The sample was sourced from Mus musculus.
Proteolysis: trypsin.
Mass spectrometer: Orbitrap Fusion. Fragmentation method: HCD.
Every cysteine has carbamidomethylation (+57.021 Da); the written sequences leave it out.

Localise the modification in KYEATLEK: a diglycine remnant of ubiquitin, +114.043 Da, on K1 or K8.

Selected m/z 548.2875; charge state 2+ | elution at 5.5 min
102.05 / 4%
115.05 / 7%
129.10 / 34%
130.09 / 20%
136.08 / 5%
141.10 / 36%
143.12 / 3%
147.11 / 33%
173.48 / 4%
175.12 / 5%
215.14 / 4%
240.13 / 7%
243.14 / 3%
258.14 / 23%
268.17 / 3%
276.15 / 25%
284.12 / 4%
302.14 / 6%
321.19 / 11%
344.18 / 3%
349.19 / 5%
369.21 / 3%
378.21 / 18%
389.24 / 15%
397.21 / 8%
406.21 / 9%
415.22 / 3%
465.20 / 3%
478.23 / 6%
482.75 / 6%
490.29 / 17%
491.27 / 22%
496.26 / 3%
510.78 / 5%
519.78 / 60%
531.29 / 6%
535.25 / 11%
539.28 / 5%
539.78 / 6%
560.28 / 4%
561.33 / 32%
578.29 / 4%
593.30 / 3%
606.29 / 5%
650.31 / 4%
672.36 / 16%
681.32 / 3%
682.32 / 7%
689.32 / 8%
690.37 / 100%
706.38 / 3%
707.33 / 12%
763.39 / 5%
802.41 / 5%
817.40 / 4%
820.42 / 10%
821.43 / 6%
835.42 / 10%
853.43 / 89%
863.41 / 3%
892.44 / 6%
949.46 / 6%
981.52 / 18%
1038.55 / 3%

The fragment evidence, y1 at 147.11, y6 at 690.37 and y7 at 853.43, agrees with K1 but not with K8. K1 is the modified position, so the peptide reads K[+114.0429]YEATLEK.

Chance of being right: 99%
Labelled peaks: E immonium at 102.05; y1-H2O at 129.10; y1-NH3 at 130.09; Y immonium at 136.08; y1 at 147.11; int(TL) at 215.14; int(LE) at 243.14; y2-H2O at 258.14; y2 at 276.15; int(EAT-H2O) at 284.12; int(EAT) at 302.14; int(TLE) at 344.18; a2 at 378.21; y3 at 389.24; b2 at 406.21; int(EATL) at 415.22; int(YEAT) at 465.20; y4 at 490.29; b3 at 535.25; precursor-H2O 2+ at 539.28; precursor-NH3 2+ at 539.78; y5 at 561.33; b4 at 606.29; y6-H2O at 672.36; b5-H2O at 689.32; y6 at 690.37; b5 at 707.33; b6-H2O at 802.41; b6 at 820.42; y7-H2O at 835.42; y7 at 853.43; b7 at 949.46